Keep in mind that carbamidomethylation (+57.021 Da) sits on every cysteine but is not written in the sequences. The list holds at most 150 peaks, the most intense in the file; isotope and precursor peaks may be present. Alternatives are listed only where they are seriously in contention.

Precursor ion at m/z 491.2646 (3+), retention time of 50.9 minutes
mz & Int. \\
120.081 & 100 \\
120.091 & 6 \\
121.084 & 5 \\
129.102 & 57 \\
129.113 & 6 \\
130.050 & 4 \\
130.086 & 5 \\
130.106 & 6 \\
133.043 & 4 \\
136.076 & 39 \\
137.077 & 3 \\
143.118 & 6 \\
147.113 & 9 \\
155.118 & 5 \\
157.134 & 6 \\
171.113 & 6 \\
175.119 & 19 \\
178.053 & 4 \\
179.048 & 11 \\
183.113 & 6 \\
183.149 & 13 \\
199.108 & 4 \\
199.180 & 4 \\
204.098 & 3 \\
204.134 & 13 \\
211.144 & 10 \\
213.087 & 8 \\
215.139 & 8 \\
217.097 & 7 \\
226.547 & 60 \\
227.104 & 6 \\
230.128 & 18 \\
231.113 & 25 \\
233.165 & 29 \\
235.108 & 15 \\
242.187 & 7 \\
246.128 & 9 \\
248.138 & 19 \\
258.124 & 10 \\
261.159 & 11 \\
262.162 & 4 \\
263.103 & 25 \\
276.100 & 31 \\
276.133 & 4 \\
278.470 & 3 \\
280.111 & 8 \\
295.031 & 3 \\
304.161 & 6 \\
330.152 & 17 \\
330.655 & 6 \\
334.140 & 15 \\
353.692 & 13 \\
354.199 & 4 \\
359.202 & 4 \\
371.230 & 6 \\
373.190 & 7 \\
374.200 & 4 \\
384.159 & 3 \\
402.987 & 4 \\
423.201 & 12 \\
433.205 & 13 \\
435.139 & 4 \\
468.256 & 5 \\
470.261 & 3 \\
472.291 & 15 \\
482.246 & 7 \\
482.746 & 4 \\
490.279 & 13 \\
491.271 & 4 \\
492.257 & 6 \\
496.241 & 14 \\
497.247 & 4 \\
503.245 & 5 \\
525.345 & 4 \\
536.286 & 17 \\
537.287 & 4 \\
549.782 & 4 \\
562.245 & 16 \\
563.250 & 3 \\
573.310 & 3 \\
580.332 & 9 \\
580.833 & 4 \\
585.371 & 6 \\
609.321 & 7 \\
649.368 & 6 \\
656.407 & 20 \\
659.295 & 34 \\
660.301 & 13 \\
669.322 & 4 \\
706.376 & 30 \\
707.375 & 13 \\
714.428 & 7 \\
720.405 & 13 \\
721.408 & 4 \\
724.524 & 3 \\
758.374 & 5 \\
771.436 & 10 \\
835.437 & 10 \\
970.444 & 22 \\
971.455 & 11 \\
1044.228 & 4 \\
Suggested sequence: FIIKPDVPEEER
Probability: 99%
Lower-ranked matches: none
PTMs: none | Elemental formula: C67H106N16O21 | Error: +0.1 ppm | Backbone bonds with an ion: 9 of 11 | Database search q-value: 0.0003 | From protein: Small ribosomal subunit protein bS6 (rpsF, A0ABX5QTX1) | Species: Fervidobacterium changbaicum
Peak identities: y1 at 175.119 | y2 at 304.161 | y3 at 433.205 | y4 at 562.245 | y5 at 659.295 | y5²⁺ at 330.152 | y6 at 758.374 | y8 at 970.444 | y9²⁺ at 549.782 | b2 at 261.159 | b6 at 714.428 | a2 at 233.165 | imm F at 120.081 | imm R at 129.113 | imm F+i at 121.084 | b2+i at 262.162 | y5²⁺+i at 330.655 | y4+i at 563.250 | y5+i at 660.301 | y8+i at 971.455

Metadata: The analysed material came from Fervidobacterium changbaicum. The sample: strain: CBS-1; genome: CP026721. Digestion enzyme: trypsin. Data acquired on Orbitrap Exploris 480.